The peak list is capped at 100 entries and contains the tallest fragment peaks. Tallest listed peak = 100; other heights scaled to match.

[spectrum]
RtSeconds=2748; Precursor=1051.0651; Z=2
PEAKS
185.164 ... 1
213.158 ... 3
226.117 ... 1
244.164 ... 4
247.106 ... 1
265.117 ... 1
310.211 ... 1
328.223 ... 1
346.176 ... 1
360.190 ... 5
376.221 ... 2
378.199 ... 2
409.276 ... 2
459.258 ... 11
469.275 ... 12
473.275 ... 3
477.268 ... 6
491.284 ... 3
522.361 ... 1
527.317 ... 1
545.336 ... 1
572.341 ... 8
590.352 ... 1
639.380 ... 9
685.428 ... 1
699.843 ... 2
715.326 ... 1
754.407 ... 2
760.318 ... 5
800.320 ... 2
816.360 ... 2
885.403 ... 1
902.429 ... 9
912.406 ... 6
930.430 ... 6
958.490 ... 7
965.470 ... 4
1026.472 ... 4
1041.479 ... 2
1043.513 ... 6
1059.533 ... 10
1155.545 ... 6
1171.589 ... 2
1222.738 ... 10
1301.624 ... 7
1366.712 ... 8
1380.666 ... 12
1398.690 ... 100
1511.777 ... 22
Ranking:
1) LVYTILPNQTGFDGLPQPK, 99%
Mass error: -4.7 ppm; Bond coverage: 11 of 18; Source protein: Large ribosomal subunit protein uL5 C-terminal domain-containing protein (PPAR00522_LOCUS4088, A0A7S0UNN3); Residues whose order the peaks leave open: L1-V2, P7-Q9, G11-F12, G14-L15, P16-Q17, P18-K19
Ions assigned: 185.164 a2+ | 213.158 b2+ | 226.117 PQ internal | 244.164 y2+ | 247.106 YT-H2O internal | 265.117 YT internal | 310.211 TIL-H2O internal | 328.223 TIL internal | 360.190 YTI-H2O internal | 376.221 b3+ | 378.199 YTI internal | 459.258 b4-H2O+ | 469.275 y4+ | 477.268 b4+ | 491.284 YTIL internal | 572.341 b5-H2O+ | 590.352 b5+ | 639.380 y6+ | 685.428 b6-H2O+ | 754.407 y7+ | 958.490 y9+ | 1059.533 y10+ | 1398.690 y13+ | 1511.777 y14+

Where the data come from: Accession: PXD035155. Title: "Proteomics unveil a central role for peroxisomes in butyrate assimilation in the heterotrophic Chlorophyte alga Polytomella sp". Sampled organism(s): Polytomella sp. SAG 198.80. The study asks which metabolic pathways let the non-photosynthetic green alga Polytomella sp. assimilate butyrate, a volatile fatty acid found in dark fermentation effluents. Cells were grown on acetate or butyrate at 1 gC/L, sampled in exponential phase and compared by label-free quantitative proteomics, with three biological replicates per carbon source. The proteins had been digested by trypsin. MS/MS acquired on Q Exactive HF.